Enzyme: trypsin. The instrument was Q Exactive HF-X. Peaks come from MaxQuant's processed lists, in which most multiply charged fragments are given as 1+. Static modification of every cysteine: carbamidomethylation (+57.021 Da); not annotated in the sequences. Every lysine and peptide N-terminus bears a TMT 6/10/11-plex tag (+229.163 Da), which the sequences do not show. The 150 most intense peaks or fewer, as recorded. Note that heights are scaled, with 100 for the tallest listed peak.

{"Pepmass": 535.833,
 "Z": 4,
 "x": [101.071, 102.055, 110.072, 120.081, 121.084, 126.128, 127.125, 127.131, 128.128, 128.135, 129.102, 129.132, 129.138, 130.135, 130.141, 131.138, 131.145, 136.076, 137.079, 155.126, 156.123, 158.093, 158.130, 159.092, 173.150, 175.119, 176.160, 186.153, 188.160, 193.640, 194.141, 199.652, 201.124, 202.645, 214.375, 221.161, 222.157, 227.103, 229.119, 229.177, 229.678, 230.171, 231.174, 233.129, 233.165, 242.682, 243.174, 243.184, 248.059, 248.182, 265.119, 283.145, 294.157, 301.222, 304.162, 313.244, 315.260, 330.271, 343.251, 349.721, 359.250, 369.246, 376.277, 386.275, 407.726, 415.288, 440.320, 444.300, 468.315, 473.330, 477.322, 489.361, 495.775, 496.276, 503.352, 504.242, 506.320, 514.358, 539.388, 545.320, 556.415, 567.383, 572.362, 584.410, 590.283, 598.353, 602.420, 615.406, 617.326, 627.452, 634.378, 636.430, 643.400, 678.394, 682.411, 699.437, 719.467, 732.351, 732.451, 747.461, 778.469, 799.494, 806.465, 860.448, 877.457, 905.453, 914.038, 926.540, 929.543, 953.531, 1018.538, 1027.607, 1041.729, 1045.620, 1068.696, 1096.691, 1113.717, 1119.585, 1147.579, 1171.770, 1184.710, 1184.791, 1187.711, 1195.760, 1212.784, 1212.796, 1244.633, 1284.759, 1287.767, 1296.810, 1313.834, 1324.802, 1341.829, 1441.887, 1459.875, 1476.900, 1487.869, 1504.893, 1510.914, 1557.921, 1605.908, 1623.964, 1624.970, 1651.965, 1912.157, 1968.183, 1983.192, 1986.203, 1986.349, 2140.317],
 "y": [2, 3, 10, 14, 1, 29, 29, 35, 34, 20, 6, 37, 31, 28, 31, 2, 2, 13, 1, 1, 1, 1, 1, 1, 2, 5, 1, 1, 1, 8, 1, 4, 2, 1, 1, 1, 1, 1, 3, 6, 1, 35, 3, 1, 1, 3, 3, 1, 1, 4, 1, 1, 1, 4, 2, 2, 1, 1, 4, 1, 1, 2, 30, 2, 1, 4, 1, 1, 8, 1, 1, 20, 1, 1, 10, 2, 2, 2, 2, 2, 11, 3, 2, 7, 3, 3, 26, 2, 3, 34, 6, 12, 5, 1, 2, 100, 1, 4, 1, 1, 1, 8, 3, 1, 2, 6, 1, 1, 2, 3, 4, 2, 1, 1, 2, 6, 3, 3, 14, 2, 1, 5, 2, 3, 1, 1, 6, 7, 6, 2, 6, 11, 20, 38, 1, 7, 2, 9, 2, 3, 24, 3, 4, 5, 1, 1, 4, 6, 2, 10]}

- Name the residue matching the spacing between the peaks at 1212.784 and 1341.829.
  That is a gap of 129.045, so it matches glutamate (E) (residue mass 129.043).

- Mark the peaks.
  376.277 = y1 +K | 489.361 = y2 +L | 636.430 = y3 +F | 799.494 = y4 +Y | 1027.607 = y6 +VE | 1441.887 = y8 +GK | 386.275 = b1 +R | 193.640 = b1++ | 243.174 = b2++ +V | 584.410 = b3 +V | 699.437 = b4 +N[Deamidated] | 1113.717 = b6 +GK | 1212.784 = b7 +V | 1341.829 = b8 +E | 1504.893 = b9 +Y | 1651.965 = b10 +F | 359.250 = y1-NH3 | 468.315 = b2-NH3 | 567.383 = b3-NH3 | 682.411 = b4-NH3 | 1096.691 = b6-NH3 | 1195.760 = b7-NH3 | 1324.802 = b8-NH3 | 1487.869 = b9-NH3 | 556.415 = a3 | 1184.791 = a7 | 1313.834 = a8 | 1476.900 = a9 | 1623.964 = a10 | 2140.317 = precursor | 201.124 = internal-VE-CO | 229.119 = internal-VE | 415.288 = internal-GK | 514.358 = internal-GKV | 643.400 = internal-GKVE | 102.055 = E immonium | 120.081 = F immonium | 136.076 = Y immonium | 230.171 = intact tag | 126.128 = reporter | 127.125 = reporter | 127.131 = reporter | 128.128 = reporter | 128.135 = reporter | 129.132 = reporter | 129.138 = reporter | 130.135 = reporter | 130.141 = reporter | 131.138 = reporter | 131.145 = reporter | 121.084 = F immonium M+1 | 137.079 = Y immonium M+1 | 194.141 = b1++ M+1 | 231.174 = intact tag M+1 | 1624.970 = a10 M+1

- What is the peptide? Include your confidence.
  1. RVVN[Deamidated]GKVEYFLK	99%

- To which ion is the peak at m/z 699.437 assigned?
  mz=699.437; ion=b4; description=the first 4 residues (RVVN), charge 1+

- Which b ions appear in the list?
  b1, b2, b3, b4, b6, b7, b8, b9 and b10.

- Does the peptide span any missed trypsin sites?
  The enzyme failed to cut after R1 and K6, giving a count of 2.